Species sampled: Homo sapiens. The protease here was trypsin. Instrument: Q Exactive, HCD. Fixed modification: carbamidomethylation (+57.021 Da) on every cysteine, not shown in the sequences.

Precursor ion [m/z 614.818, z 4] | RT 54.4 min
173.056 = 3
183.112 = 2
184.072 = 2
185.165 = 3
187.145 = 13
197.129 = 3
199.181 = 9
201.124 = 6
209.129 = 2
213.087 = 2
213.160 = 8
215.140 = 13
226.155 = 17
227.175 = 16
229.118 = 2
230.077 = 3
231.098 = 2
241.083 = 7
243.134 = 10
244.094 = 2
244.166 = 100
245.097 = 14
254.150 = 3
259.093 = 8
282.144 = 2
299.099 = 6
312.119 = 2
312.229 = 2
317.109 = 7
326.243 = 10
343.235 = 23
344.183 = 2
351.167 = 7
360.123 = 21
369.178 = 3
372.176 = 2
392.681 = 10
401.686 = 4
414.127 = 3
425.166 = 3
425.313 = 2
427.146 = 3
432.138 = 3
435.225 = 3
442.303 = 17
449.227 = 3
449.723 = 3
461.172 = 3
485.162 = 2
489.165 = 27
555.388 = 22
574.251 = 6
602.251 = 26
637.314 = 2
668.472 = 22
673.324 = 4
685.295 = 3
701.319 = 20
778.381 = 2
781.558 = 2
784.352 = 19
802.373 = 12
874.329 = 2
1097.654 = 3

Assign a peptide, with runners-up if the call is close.
PM[Oxidation]DELVTLEEADGGSDILLVVPK (90%); else P[Oxidation]MDELVTLEEADGGSDILLVVPK (5%)
Too few site-determining ions to place the modification firmly.

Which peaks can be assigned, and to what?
[(244.17, "y2"), (343.24, "y3"), (442.30, "y4"), (555.39, "y5"), (668.47, "y6"), (781.56, "y7"), (1097.65, "y11"), (245.10, "b2"), (360.12, "b3"), (489.17, "b4"), (602.25, "b5"), (701.32, "b6"), (802.37, "b7"), (226.16, "y2-H2O"), (425.17, "b4-CH4SO"), (784.35, "b7-H2O"), (461.17, "a4"), (574.25, "a5"), (673.32, "a6"), (173.06, "int. DG"), (183.11, "int. VT-H2O"), (185.17, "int. LV-CO"), (187.15, "int. TL-CO"), (197.13, "int. VP"), (199.18, "int. IL-CO"), (201.12, "int. VT"), (213.16, "int. LV"), (215.14, "int. TL"), (227.18, "int. IL"), (229.12, "int. DI"), (230.08, "int. DGG"), (231.10, "int. EE-CO"), (241.08, "int. EE-H2O"), (243.13, "int. EL"), (244.09, "int. ADG"), (259.09, "int. EE"), (312.23, "int. LVV"), (317.11, "int. DGGS"), (326.24, "int. LLV"), (344.18, "int. TLE"), (372.18, "int. LEE"), (425.31, "int. LLVV")]

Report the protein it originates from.
Calcium-binding and coiled-coil domain-containing protein 1 (CALCOCO1, Q9P1Z2), residues 123 to 145.